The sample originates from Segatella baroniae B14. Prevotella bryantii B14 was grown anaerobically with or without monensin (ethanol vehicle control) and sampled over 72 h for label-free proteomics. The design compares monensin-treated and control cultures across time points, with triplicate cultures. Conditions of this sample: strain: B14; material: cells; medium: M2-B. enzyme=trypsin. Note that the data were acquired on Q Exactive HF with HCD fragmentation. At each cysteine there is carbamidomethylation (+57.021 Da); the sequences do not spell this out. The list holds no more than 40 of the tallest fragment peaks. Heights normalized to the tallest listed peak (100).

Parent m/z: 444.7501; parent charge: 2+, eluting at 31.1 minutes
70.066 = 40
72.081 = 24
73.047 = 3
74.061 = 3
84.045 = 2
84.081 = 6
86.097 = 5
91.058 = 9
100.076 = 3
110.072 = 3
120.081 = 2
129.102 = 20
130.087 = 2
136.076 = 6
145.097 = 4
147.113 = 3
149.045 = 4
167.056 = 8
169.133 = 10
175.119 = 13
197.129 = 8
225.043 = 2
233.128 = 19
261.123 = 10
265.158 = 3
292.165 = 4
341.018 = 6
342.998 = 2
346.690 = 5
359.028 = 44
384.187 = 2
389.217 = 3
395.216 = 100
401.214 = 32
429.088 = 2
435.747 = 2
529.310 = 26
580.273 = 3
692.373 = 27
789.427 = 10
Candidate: VPYKPER
Confidence: 0.98
Mods: none
Chemical formula: C41H65N11O11
Calculated monoisotopic mass: 887.4865 Da
Precursor mass error: -1.0 ppm
Explained intensity: 73%
Protein: Dipeptidyl-peptidase (PBR_0035, D8DXK2)
Protein's organism: Segatella baroniae
Precursor neutral mass: 887.486 Da
Specificity: one end was not made by the enzyme
Peak labels: 70.066 (imm(P)) | 72.081 (imm(V)) | 84.045 (imm(E-H2O)) | 84.081 (imm(K-NH3)) | 136.076 (imm(Y)) | 169.133 (a2) | 175.119 (y1) | 197.129 (b2) | 233.128 (PY-CO internal) | 261.123 (PY internal) | 265.158 (y4++) | 292.165 (YK internal) | 346.690 (y5++) | 384.187 (y3-NH3) | 389.217 (PYK internal) | 395.216 (y6++) | 401.214 (y3) | 435.747 (precursor-H2O++) | 529.310 (y4) | 692.373 (y5) | 789.427 (y6)